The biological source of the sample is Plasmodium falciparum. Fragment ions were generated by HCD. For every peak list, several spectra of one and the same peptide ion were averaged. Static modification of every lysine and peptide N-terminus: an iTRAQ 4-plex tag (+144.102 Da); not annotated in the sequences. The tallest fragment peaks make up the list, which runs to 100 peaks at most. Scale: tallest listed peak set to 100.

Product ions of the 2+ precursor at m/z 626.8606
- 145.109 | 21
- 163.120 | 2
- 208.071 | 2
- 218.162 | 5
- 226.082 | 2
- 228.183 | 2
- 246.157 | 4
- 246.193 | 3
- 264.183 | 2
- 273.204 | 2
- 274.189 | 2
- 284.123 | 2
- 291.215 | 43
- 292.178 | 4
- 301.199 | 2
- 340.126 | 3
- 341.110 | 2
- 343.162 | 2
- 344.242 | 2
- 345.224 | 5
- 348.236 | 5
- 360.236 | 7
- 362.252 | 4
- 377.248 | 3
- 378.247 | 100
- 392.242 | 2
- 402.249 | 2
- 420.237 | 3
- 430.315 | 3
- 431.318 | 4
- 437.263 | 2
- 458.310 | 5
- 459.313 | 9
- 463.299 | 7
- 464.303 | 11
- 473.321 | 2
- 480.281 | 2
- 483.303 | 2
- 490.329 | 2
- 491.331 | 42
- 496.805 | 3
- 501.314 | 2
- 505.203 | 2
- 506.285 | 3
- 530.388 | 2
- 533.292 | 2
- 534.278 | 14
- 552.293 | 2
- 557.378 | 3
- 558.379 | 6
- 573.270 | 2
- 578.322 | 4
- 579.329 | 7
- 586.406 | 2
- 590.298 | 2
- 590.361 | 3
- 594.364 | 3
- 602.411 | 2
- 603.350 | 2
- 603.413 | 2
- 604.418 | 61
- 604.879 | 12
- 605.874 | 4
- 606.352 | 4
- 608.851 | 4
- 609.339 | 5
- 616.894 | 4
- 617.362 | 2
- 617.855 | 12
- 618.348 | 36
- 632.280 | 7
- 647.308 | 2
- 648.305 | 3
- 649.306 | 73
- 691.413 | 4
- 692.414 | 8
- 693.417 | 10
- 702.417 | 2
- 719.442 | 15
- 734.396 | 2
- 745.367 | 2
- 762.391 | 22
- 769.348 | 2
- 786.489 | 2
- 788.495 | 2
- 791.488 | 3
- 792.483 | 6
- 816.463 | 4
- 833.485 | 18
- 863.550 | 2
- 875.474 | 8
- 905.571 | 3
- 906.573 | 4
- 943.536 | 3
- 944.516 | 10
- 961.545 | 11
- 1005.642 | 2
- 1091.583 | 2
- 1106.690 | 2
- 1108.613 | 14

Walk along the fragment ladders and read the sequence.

Taking the precursor at m/z 626.8606 with its charge of 2+, we get a neutral mass of 1251.707 Da.

y series | from C-terminus | start H2O + H+ (19.018):
y1 291.215: +272.197 = K(+144.10)
y2 378.247: +87.032 = S
y3 491.331: +113.084 = L/I
y4 604.418: +113.087 = L/I
y5 719.442: +115.024 = D
y6 833.485: +114.043 = N
y7 961.545: +128.060 = Q
From: last y ion; to: whole peptide (MH+); difference: 291.17 = F with the terminal +144.10

b ladder as read from the N-terminus, with a proton (1.007) as the base:
b1 292.178: +291.171 = F with the terminal +144.10
b2 420.237: +128.059 = Q
b3 534.278: +114.041 = N
b4 649.306: +115.028 = D
b5 762.391: +113.085 = L/I
b6 875.474: +113.083 = L/I
Subtract the last b ion from the whole peptide (MH+, less water): 359.23 = a gap that fits K(+144.10) + S (order open)

The spectrum is assigned to FQNDLISK, calculated mass 1251.707 Da. The ladders do not distinguish L from I.

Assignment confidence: 99%
Interpreted peaks: whole tag 145.109; a(1) 264.183; y(1)-H2O 273.204; y(1)-NH3 274.189; y(1) 291.215; b(1) 292.178; internal NDL 343.162; y(2)-H2O 360.236; y(2) 378.247; a(2) 392.242; b(2) 420.237; y(3)-H2O 473.321; y(3) 491.331; a(3) 506.285; b(3) 534.278; y(4)-H2O 586.406; y(4) 604.418; prec-H2O^2 617.855; prec-NH3^2 618.348; b(4)-NH3 632.280; b(4) 649.306; y(5)-NH3 702.417; y(5) 719.442; a(5) 734.396; b(5)-NH3 745.367; b(5) 762.391; y(6)-NH3 816.463; y(6) 833.485; b(6) 875.474; y(7)-H2O 943.536; y(7) 961.545